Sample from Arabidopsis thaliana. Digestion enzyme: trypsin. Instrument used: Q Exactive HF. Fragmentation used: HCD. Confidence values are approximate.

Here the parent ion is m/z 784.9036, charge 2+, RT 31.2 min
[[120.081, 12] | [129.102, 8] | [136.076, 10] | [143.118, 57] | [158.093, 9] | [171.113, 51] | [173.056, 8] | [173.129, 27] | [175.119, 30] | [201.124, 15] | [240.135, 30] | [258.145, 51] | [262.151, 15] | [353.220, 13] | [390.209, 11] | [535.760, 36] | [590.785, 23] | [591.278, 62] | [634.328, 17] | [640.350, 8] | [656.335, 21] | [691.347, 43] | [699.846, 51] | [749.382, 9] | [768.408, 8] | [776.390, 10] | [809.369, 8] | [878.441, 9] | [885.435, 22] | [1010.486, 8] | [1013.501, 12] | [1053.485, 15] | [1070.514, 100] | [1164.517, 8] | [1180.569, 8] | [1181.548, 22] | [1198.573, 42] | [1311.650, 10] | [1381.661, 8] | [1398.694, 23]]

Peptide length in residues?
14 amino acid residues.

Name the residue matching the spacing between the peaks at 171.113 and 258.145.
Between the peaks lies a gap of 87.032, matching serine (S), for which the residue mass is 87.032.

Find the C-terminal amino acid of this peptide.
R = arginine.

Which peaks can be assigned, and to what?
120.08 -> Imm-F, 143.12 -> a2, 158.09 -> y1-NH3, 171.11 -> b2, 173.13 -> int. SL-CO, 175.12 -> y1, 201.12 -> int. SL, 240.14 -> b3-H2O, 258.15 -> b3, 262.15 -> y2, 353.22 -> b4-H2O, 390.21 -> y3, 535.76 -> y9^2, 590.79 -> y10-H2O^2, 591.28 -> y10-NH3^2, 634.33 -> y5, 656.34 -> y11^2, 691.35 -> y6, 699.85 -> y12^2, 749.38 -> y13^2, 776.39 -> precursor-NH3^2, 878.44 -> b8, 885.44 -> y7, 1013.50 -> y8, 1053.49 -> y9-NH3, 1070.51 -> y9, 1180.57 -> y10-H2O, 1181.55 -> y10-NH3, 1198.57 -> y10, 1311.65 -> y11, 1381.66 -> y12-NH3, 1398.69 -> y12

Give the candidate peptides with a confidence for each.
* AVSLQGQH(cam)GPFQSR (prob. 0.90)